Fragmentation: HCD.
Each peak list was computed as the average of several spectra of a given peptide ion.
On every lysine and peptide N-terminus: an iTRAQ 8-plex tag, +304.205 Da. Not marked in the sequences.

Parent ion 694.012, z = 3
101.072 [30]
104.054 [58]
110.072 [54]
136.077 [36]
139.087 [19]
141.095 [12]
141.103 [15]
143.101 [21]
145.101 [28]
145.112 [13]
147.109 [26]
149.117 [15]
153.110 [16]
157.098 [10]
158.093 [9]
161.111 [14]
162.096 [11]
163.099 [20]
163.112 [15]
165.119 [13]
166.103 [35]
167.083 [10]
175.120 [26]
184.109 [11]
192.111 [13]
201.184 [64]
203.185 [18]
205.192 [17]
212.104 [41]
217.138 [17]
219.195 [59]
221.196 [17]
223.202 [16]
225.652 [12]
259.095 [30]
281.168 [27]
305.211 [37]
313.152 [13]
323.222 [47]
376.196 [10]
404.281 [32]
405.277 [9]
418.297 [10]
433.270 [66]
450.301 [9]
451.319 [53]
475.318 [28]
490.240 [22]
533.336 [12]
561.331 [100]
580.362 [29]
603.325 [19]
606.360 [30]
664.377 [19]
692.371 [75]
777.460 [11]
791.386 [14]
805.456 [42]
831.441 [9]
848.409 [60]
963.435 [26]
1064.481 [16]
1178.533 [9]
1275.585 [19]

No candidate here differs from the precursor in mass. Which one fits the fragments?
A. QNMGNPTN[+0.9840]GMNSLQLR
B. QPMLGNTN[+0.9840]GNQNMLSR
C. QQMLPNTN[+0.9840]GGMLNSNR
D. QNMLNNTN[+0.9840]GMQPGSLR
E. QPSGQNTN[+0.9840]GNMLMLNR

C. b and y ions matched in the spectrum: 2 for A, 3 for B, 14 for C, 2 for D and 2 for E.

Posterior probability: 99%
Fragment ions: 561.331 [b2], 692.371 [b3], 433.270 [b1], 848.409 [y8], 104.054 [Imm-M], 805.456 [b4], 305.211 [intact tag], 101.072 [Imm-Q], 963.435 [y9], 175.120 [y1], 490.240 [y4], 603.325 [y5], 1275.585 [y12], 664.377 [a3], 1064.481 [y10], 791.386 [y7], 313.152 [int(PNT)], 533.336 [a2], 777.460 [a4], 376.196 [y3], 405.277 [a1], 1178.533 [y11], 158.093 [y1-NH3]